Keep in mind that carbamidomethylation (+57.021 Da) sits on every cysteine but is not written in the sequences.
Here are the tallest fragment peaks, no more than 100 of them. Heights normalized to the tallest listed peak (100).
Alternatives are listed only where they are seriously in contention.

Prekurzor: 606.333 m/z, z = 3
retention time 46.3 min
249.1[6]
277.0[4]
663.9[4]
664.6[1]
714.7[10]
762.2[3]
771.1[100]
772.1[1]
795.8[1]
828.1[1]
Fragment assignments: [(663.9, "y12 2+"), (714.7, "y13 2+"), (771.1, "y14 2+"), (277.0, "b2"), (762.2, "y14-H2O 2+"), (249.1, "a2")]
Proposed sequence: YIITPGIFEVLEHTGK
Match probability: 60%
Next best: something unlisted [40%]
Measured neutral mass: 1815.977 Da

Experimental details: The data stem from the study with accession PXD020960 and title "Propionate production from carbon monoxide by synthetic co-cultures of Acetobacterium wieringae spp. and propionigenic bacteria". The study covers Acetobacterium wieringae and Anaerotignum neopropionicum DSM 3847. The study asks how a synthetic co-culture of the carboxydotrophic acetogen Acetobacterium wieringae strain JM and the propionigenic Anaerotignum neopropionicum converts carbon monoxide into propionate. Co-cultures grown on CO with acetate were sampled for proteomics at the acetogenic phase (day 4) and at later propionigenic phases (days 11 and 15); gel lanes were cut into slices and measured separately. The sample: strain: Acetobacterium wieringae strain JM + Anaerotignum neopropionicum DSM 3847; material: cell pellet; treatment: carbon monoxide with 20 mM acetate; medium: basal medium with 1 mM formate, 0.1 g/L yeast extract, 20 mM acetate, CO/N2/CO2 (50:30:20) headspace; time: day 4; extract: SDS lysate, in-gel trypsin digest; fraction: gel slice 2. Protein digestion was performed with trypsin. MS instrument: LTQ Orbitrap | fragmentation: CID. The fragment scans are low resolution (about ±0.5 m/z).